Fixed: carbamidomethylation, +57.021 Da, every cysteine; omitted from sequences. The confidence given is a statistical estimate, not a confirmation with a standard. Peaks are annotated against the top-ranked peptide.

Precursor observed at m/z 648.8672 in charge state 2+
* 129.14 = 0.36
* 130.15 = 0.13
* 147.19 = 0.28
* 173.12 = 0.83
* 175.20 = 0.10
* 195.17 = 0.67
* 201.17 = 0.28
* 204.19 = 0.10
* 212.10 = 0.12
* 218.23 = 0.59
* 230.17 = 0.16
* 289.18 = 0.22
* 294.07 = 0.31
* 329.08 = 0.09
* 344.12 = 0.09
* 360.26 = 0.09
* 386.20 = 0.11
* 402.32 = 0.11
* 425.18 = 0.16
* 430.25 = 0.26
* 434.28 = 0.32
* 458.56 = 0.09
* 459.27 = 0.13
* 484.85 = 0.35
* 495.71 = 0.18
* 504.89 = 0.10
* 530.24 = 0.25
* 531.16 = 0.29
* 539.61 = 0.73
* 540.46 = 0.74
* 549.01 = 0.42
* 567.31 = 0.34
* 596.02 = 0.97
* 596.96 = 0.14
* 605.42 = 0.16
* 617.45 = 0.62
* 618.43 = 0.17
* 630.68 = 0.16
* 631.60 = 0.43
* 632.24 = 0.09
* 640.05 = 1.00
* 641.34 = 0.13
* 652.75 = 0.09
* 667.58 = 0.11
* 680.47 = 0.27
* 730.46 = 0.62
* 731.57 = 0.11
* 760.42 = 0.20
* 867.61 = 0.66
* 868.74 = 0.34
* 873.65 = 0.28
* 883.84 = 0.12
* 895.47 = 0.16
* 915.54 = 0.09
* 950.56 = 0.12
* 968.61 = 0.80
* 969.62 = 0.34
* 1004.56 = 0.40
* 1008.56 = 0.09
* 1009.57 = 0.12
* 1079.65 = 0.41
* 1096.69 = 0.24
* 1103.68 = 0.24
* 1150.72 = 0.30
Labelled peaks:
147.19  y(1) +K
218.23  y(2) +A
289.18  y(3) +A
402.32  y(4) +L
617.45  y(6) +SQ
730.46  y(7) +L
867.61  y(8) +H
434.28  y(8) 2+
968.61  y(9) +T
484.85  y(9) 2+
1096.69  y(10) +Q
549.01  y(10) 2+
605.42  y(11) 2+ +L
201.17  b(2) +SL
430.25  b(4) +QT
567.31  b(5) +H
680.47  b(6) +L
895.47  b(8) +SQ
1008.56  b(9) +L
504.89  b(9) 2+
1079.65  b(10) +A
1150.72  b(11) +A
129.14  y(1)-H2O
173.12  a(2)
640.05  p-H2O 2+
618.43  y(6) M+1
731.57  y(7) M+1
868.74  y(8) M+1
969.62  y(9) M+1
Ranked matches: {"SLQTHLSQLAAK": "99%"}
Mods: none; Formula: C56H97N17O18; Share of listed intensity explained: 57%; Backbone bonds with an ion: 10 of 11; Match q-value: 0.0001; Measured neutral mass: 1295.720 Da

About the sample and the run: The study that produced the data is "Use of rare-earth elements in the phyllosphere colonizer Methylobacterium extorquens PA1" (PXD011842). In terms of species, the sample is from Methylorubrum extorquens PA1. Enzyme used for proteolysis: trypsin. MS2 spectra: HCD, acquired on Orbitrap Fusion. Fragment m/z values are accurate only to about 0.5.